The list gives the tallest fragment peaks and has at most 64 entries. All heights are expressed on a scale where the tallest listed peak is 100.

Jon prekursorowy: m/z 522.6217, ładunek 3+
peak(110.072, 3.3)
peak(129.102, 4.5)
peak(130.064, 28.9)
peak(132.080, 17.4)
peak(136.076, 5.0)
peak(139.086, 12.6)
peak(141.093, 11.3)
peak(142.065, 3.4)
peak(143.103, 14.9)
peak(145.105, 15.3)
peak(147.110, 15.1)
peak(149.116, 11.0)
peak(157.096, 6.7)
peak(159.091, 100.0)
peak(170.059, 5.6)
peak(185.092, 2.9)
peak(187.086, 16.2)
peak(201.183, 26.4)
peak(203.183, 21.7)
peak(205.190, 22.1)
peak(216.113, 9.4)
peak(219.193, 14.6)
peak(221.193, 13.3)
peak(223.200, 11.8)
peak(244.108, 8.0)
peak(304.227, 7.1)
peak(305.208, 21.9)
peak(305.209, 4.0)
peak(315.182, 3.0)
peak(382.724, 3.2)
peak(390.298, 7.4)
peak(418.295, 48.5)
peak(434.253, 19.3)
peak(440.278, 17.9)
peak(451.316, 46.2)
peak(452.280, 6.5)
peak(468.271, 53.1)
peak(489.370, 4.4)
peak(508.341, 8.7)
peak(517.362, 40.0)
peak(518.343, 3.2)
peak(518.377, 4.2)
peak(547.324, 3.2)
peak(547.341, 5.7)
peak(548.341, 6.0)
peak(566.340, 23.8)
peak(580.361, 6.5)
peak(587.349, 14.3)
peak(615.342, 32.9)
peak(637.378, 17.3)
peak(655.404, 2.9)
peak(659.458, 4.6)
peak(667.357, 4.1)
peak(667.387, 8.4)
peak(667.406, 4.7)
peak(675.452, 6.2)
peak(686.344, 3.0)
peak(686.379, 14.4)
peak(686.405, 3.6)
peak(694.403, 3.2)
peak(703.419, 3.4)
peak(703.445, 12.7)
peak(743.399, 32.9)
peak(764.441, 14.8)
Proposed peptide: [+304.2054]-YFAGWADK[+304.2054]
Est. probability: 0.99
Molecular formula: C61[13C]14H108N16[15N]2O18
Monoisotopic mass: 1564.8499 Da
Precursor mass error: -4.3 ppm
Matched intensity: 39%
Backbone bonds with an ion: 7 of 7
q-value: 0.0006
Measured neutral mass: 1564.843 Da
Peak labels: 136.08 imm. Y; 159.09 imm. W; 305.21 tag ion; 440.28 a1; 451.32 y1; 468.27 b1; 566.34 y2; 587.35 a2; 615.34 b2; 637.38 y3; 686.38 b3; 743.40 b4

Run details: Sample from Felis catus. Sample details: time: 7 days post-infection. For digestion, trypsin was used. The data come from TripleTOF 5600.